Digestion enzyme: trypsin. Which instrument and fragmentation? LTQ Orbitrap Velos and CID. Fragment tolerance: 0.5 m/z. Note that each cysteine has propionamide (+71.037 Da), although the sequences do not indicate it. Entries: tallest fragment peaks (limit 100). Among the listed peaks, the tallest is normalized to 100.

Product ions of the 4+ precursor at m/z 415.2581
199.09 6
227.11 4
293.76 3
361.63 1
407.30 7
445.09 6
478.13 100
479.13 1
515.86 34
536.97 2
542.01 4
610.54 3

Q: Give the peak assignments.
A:
* 478.13 = y13 3+
* 515.86 = y14 3+
* 407.30 = y11 3+
* 199.09 = a2
* 445.09 = y12 3+
* 227.11 = b2
* 542.01 = y10 2+
* 293.76 = y5 2+
* 610.54 = y11 2+

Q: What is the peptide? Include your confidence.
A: ILVIHGPNLDLLGKR, probability 99%

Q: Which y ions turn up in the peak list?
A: y5, y10, y11, y12, y13 and y14.